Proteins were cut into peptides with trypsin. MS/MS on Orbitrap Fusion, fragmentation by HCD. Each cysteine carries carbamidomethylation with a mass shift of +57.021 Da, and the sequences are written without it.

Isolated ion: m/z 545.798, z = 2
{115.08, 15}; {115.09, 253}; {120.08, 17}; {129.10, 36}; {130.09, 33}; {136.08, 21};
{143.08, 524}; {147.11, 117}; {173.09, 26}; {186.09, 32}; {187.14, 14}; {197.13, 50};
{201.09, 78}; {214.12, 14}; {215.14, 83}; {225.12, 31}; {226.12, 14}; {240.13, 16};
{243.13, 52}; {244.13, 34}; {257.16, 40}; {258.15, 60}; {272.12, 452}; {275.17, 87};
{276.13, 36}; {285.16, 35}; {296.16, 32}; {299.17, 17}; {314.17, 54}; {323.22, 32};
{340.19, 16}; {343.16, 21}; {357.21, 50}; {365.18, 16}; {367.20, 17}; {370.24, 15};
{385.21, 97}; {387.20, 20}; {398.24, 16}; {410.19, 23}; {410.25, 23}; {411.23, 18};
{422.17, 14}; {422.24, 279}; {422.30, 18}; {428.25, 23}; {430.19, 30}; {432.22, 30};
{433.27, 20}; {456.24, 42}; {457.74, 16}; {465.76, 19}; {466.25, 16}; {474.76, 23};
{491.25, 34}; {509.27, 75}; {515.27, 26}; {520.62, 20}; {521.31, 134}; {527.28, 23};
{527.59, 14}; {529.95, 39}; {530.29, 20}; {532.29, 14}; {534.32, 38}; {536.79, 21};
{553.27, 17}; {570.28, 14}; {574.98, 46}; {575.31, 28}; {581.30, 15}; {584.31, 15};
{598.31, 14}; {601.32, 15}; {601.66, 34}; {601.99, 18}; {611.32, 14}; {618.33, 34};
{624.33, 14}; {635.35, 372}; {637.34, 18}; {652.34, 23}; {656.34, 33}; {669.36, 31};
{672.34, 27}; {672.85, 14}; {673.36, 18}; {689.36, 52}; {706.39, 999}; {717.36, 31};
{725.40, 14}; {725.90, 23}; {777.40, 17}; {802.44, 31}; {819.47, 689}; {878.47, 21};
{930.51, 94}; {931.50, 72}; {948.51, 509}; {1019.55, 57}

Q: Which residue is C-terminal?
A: Lysine, symbol K.

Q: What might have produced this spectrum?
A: AAQ(deam)LANVFQK [confident]

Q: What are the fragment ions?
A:
m/z 147.11: y1
m/z 275.17: y2
m/z 422.24: y3
m/z 521.31: y4
m/z 635.35: y5
m/z 706.39: y6
m/z 819.47: y7
m/z 948.51: y8
m/z 474.76: y8++
m/z 1019.55: y9
m/z 143.08: b2
m/z 272.12: b3
m/z 385.21: b4
m/z 456.24: b5
m/z 669.36: b7
m/z 129.10: y1-H2O
m/z 130.09: y1-NH3
m/z 257.16: y2-H2O
m/z 258.15: y2-NH3
m/z 618.33: y5-NH3
m/z 689.36: y6-NH3
m/z 931.50: y8-NH3
m/z 466.25: y8-NH3++
m/z 367.20: b4-H2O
m/z 652.34: b7-NH3
m/z 115.09: a2
m/z 244.13: a3
m/z 357.21: a4
m/z 428.25: a5
m/z 536.79: prec-H2O++
m/z 173.09: internal AQ(deam)-CO
m/z 186.09: internal AN
m/z 201.09: internal AQ(deam)
m/z 214.12: internal NV
m/z 215.14: internal Q(deam)L-CO
m/z 243.13: internal Q(deam)L
m/z 276.13: internal FQ
m/z 285.16: internal ANV
m/z 299.17: internal LAN
m/z 314.17: internal AQ(deam)L
m/z 432.22: internal ANVF
m/z 120.08: imm F